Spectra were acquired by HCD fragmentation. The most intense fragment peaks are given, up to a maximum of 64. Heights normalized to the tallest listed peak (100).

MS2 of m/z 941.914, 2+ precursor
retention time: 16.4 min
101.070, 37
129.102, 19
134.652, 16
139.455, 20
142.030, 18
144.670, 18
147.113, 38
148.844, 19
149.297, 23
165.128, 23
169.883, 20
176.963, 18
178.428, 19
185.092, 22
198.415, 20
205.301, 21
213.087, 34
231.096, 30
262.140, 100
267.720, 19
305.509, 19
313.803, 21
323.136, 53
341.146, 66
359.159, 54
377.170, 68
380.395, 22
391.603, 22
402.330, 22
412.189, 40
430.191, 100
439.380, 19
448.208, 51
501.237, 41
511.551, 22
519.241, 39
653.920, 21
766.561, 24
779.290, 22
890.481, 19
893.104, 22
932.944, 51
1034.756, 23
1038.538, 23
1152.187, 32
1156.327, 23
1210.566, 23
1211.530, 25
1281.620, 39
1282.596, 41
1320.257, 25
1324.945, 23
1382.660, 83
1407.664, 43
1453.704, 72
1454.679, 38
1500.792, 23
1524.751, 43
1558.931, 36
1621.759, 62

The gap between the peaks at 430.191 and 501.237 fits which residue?
The spacing of 71.046 matches alanine (A), whose residue mass is 71.037.

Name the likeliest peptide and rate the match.
- (+42.01)-STQAATASSRNSC(+57.02)AADDK (confidence 99%)

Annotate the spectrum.
immonium Q: 101.070
y1-H2O+: 129.102
y1+: 147.113
b2-H2O+: 213.087
b2+: 231.096
y2+: 262.140
b3-H2O+: 341.146
b3+: 359.159
y3+: 377.170
b4-H2O+: 412.189
b4+: 430.191
y4+: 448.208
b5+: 501.237
y5+: 519.241